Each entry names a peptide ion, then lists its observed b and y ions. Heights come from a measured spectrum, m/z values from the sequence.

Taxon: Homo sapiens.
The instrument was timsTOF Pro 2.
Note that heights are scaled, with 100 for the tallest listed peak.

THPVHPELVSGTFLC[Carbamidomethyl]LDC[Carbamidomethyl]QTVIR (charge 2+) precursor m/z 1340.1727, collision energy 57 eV
435.235/67 = b4
488.319/47 = y4
572.294/100 = b5
776.408/85 = y6
798.389/66 = b7

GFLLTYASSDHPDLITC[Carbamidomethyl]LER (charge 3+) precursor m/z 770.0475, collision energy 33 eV
431.265/50 = b4
678.324/77 = y5
684.832/52 = y11²⁺
766.413/54 = b7
791.408/30 = y6
807.383/83 = y14²⁺
888.915/100 = y15²⁺
939.439/96 = y16²⁺
940.477/86 = b9
995.981/92 = y17²⁺
1052.523/79 = y18²⁺
1055.504/69 = b10

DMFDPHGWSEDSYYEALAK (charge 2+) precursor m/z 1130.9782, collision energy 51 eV
509.170/100 = b4
531.314/97 = y5
606.223/62 = b5
694.377/90 = y6
743.282/42 = b6
944.472/59 = y8
986.383/50 = b8
1059.499/53 = y9
1275.574/77 = y11
1567.579/11 = b13

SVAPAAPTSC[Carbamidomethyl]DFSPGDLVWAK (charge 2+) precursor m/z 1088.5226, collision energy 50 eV
218.150/13 = y2
258.145/32 = b3
355.198/12 = b4
404.229/61 = y3
426.235/55 = b5
497.272/100 = b6
503.298/18 = y4
594.325/12 = b7
616.382/9 = y5
695.372/14 = b8
731.409/10 = y6
782.404/8 = b9
788.430/11 = y7
885.483/78 = y8
942.435/23 = b10
972.515/10 = y9
1057.462/11 = b11
1119.583/6 = y10
1204.530/10 = b12
1234.610/24 = y11
1291.562/3 = b13
1394.641/10 = y12
1445.637/17 = b15
1481.673/14 = y13
1673.748/8 = b17
1679.773/13 = y15

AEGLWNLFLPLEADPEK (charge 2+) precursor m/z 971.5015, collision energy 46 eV
373.208/44 = y3
488.235/31 = y4
557.272/40 = b5
559.272/72 = y5
671.315/32 = b6
688.315/38 = y6
784.399/100 = b7
898.452/51 = y8
931.467/32 = b8
1011.536/74 = y9
1044.551/31 = b9
1141.604/37 = b10
1158.604/57 = y10
1271.688/44 = y11
1571.810/26 = y13

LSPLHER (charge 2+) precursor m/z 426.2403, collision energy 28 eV
304.162/45 = y2
441.220/100 = y3
554.305/52 = y4
651.357/61 = y5
738.389/92 = y6

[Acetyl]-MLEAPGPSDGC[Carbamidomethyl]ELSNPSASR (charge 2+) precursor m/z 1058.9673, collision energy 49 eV
287.142/23 = b2
416.185/32 = b3
420.220/32 = y4
487.222/37 = b4
517.273/100 = y5
584.275/22 = b5
631.316/38 = y6
718.348/6 = y7
825.381/50 = b8
831.432/59 = y8
960.474/30 = y9
1177.527/17 = y11
1286.503/13 = b12
1399.587/20 = b13
1476.638/24 = y14
1630.713/7 = y16

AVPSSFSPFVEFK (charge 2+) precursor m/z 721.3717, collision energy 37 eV
423.224/48 = y3
522.292/60 = y4
669.361/36 = y5
676.330/77 = b7
766.413/47 = y6
853.445/100 = y7
1000.514/31 = y8
1087.546/63 = y9
1174.578/56 = y10

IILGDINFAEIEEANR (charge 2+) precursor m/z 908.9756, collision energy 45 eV
360.199/100 = y3
489.242/81 = y4
512.308/51 = b5
625.392/50 = b6
731.368/66 = y6
739.435/40 = b7
860.411/83 = y7
886.503/29 = b8
931.448/78 = y8
957.540/40 = b9
1078.516/75 = y9
1192.559/73 = y10